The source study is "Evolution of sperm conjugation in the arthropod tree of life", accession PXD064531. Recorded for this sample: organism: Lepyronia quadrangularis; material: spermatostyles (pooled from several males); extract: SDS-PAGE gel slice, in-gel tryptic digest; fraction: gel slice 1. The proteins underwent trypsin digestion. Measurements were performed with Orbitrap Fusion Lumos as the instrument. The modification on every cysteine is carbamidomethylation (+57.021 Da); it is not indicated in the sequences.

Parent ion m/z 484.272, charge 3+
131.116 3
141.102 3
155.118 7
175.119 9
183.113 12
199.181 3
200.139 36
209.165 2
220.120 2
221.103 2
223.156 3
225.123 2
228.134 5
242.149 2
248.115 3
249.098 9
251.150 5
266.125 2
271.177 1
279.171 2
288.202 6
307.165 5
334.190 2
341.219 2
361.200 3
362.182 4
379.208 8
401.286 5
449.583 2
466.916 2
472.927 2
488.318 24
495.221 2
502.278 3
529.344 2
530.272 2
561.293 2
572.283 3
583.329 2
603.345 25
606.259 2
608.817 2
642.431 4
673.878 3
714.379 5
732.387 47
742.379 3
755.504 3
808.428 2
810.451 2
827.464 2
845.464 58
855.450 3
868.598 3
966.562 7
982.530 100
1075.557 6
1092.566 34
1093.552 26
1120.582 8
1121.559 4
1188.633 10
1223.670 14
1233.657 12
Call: NLLQHLEDSLLR (prob. 99%)
Theoretical neutral mass: 1449.7940 Da | Matched intensity: 67% | Backbone bonds with an ion: 10 of 11 | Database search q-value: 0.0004 | Protein match: Uncharacterized protein (g.7156, A0A1B6FAD1) | Protein positions: 434-445
Peak labels: {"y1": 175.119, "a2": 200.139, "internal HL-CO": 223.156, "b2": 228.134, "internal LQ": 242.149, "internal HL": 251.150, "internal QH": 266.125, "y2-NH3": 271.177, "y2": 288.202, "b3": 341.219, "internal LQH": 379.208, "y3": 401.286, "y4": 488.318, "internal HLED": 495.221, "y5": 603.345, "y6-H2O": 714.379, "y6": 732.387, "y7-H2O": 827.464, "y7": 845.464, "y8": 982.530, "y9-NH3": 1093.552, "y10": 1223.670}